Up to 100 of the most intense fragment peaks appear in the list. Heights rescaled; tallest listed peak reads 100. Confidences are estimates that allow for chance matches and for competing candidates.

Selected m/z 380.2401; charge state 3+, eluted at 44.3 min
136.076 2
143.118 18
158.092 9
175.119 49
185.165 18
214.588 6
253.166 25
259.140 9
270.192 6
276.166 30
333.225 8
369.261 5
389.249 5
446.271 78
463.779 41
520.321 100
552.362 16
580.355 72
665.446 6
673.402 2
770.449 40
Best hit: VLRPGGLGLTR (tentative, 50%); VLRPGGIGLTR (tentative, 50%)
Neutral mass: 1137.698 Da
Peak annotations (best match):
520.321 → y10 2+
446.271 → y4
580.355 → b6
175.119 → y1
463.779 → y9 2+
770.449 → y8
276.166 → y2
253.166 → b5-H2O 2+
185.165 → a2
552.362 → a6
259.140 → y2-NH3
158.092 → y1-NH3
270.192 → int(LR)
389.249 → y3
369.261 → b3
673.402 → y7

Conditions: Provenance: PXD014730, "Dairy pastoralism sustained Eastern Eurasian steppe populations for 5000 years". Sample conditions: organism: Homo sapiens (ancient); material: dental calculus; extract: demineralized, SP3 protein extraction. Proteins were digested with trypsin. The mass spectrometer was Q Exactive.